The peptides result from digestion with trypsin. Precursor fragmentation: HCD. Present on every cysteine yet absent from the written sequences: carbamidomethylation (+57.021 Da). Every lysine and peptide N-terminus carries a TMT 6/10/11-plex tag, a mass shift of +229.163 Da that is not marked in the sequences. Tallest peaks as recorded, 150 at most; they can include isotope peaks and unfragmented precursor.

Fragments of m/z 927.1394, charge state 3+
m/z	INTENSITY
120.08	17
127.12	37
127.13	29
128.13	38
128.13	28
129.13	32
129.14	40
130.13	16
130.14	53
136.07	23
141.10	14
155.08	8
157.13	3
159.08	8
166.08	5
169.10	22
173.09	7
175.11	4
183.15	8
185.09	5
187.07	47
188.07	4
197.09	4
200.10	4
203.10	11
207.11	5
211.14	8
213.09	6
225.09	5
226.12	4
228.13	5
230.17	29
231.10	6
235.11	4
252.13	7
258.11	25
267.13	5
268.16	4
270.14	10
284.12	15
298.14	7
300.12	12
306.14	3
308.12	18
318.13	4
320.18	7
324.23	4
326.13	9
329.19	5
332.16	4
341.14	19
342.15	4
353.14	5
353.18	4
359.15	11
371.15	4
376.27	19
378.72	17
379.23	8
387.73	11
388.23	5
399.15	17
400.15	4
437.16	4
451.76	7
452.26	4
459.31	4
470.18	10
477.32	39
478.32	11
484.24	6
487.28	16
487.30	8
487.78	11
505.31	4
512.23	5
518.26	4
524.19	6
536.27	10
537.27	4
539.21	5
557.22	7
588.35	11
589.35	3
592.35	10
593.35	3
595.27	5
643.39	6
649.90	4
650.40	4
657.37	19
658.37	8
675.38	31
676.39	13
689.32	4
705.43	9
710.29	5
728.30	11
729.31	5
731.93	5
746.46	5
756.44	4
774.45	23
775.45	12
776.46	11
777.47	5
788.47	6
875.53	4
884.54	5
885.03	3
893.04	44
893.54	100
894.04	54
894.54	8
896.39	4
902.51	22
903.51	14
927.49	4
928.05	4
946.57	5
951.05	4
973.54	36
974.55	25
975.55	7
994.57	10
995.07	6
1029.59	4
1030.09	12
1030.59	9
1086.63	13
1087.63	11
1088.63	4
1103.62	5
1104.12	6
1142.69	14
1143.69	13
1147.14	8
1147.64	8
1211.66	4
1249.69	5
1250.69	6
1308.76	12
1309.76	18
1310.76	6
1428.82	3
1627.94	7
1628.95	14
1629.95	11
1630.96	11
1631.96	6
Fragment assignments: y1 at 166.08 | y2 at 267.13 | y5 at 536.27 | b3 at 487.30 | b4 at 588.35 | b5 at 675.38 | b6 at 774.45 | b7 at 902.51 | b8 at 973.54 | b9 at 1086.63 | b10 at 1249.69 | y5-H2O at 518.26 | b5-H2O at 657.37 | b6-H2O at 756.44 | a3 at 459.31 | a6 at 746.46 | int PAT-H2O at 252.13 | int VPA at 268.16 | int PAT at 270.14 | int PAD at 284.12 | int PADD at 399.15 | int PADDL at 512.23 | F immonium at 120.08 | Y immonium at 136.07 | whole tag at 230.17 | reporter ion at 127.12 | reporter ion at 127.13 | reporter ion at 128.13 | reporter ion at 128.13 | reporter ion at 129.13 | reporter ion at 129.14 | reporter ion at 130.13 | reporter ion at 130.14 | int PADD iso1 at 400.15 | y5 iso1 at 537.27 | b4 iso1 at 589.35 | b5-H2O iso1 at 658.37 | b5 iso1 at 676.39 | b6 iso1 at 775.45 | b7 iso1 at 903.51 | b8 iso1 at 974.55 | b8 iso2 at 975.55 | b9 iso1 at 1087.63 | b9 iso2 at 1088.63 | b10 iso1 at 1250.69
Peptide call: GSITSVQAIYVPADDLTDPAPATTF
Posterior probability: 90%
Mods: only the fixed ones | Calculated monoisotopic mass: 2778.4166 Da | Mass error: -7.3 ppm | Bonds covered: 11 of 24 | Measured neutral mass: 2778.396 Da